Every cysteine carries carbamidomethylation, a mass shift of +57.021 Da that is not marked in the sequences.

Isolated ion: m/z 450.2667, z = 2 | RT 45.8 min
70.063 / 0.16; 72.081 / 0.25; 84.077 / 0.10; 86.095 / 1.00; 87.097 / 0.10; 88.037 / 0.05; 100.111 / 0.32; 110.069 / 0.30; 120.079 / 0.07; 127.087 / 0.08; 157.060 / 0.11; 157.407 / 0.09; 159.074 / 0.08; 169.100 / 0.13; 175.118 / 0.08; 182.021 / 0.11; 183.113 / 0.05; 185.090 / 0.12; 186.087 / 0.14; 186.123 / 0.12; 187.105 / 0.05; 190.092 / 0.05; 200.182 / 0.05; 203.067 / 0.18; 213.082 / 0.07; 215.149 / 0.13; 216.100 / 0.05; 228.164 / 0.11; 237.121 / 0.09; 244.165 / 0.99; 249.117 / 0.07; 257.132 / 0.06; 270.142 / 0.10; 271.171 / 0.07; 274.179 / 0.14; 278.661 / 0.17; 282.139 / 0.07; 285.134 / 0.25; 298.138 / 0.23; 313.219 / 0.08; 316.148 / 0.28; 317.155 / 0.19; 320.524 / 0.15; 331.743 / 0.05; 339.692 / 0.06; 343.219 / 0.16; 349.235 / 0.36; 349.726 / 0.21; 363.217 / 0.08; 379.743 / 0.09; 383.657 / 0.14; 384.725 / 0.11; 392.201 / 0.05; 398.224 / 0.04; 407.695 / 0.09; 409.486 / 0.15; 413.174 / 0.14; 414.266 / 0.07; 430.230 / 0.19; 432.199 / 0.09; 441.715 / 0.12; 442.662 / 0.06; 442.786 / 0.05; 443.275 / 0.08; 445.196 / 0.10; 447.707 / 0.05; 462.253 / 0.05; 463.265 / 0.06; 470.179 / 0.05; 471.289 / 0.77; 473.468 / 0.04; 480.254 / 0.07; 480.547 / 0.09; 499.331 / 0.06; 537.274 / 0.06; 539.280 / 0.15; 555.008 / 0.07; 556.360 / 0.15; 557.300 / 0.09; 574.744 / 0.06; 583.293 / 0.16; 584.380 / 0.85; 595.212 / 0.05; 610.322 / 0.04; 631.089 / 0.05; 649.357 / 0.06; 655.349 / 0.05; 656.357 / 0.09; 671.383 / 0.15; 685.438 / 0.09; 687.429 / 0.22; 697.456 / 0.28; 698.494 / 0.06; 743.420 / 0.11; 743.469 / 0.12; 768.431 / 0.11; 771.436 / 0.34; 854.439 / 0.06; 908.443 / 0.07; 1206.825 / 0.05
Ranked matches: {"DSIIGAVPK": "95%"}
PTMs: none
Elemental formula: C40H70N10O13
Intensity explained: 40%
Bond coverage: 6 of 8
Measured neutral mass: 898.519 Da
Residues whose order the peaks leave open: D1-S2, P8-K9
Ions assigned:
- Imm-P, 70.063
- Imm-V, 72.081
- Imm-L/I, 86.095
- b2, 203.067
- y2, 244.165
- b3-H2O, 298.138
- b3, 316.148
- y7^2, 349.235
- y4, 414.266
- y5, 471.289
- b6-H2O, 539.280
- b6, 557.300
- y6, 584.380
- b7, 656.357
- y7, 697.456

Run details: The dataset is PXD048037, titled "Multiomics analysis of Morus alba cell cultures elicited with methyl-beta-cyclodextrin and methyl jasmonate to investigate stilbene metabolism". Sample species: Morus alba. Sample details: material: suspension culture cells; extract: total protein, phenol extraction, tryptic digest. Cleavage enzyme: trypsin. Run on 6550 iFunnel Q-TOF LC/MS, fragmented with CID.